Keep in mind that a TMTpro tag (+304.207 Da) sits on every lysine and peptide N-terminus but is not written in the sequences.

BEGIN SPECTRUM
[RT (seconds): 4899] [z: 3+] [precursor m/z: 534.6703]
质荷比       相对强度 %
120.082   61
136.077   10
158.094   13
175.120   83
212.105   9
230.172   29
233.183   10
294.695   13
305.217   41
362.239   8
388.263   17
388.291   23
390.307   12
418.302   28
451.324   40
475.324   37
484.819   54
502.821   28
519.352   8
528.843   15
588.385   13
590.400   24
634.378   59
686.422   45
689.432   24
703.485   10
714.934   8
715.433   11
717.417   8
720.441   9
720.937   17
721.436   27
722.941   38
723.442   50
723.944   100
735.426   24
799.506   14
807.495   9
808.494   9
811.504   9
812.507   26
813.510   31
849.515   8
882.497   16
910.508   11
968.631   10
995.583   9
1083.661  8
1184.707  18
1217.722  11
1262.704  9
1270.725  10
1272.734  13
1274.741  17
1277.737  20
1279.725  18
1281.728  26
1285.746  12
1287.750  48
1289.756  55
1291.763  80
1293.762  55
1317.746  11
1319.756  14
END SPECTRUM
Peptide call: LTDTFLKR
Conf.: 0.99
Alternatives: nothing close
Mass error: +5.8 ppm; Share of listed intensity explained: 31%; Bond coverage: 7 of 7; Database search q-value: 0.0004; Species: Mus musculus; Measured neutral mass: 1600.989 Da; Residues whose order the peaks leave open: none
Ion assignments: 120.08 -> imm. F, 158.09 -> y1-NH3, 175.12 -> y1, 305.22 -> intact tag, 390.31 -> a1, 418.30 -> b1, 484.82 -> y5^2, 519.35 -> b2, 590.40 -> y2-NH3, 634.38 -> b3, 703.49 -> y3-NH3, 717.42 -> b4-H2O, 735.43 -> b4, 882.50 -> b5, 968.63 -> y5, 995.58 -> b6, 1083.66 -> y6, 1184.71 -> y7

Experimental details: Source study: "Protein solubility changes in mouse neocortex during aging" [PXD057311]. The sample is from Mus musculus. Sample details: run type: fraction series; material: neocortex; fraction: basic pH fraction 30. Enzyme used for proteolysis: trypsin. Instrument and fragmentation method: Orbitrap Exploris 480, HCD.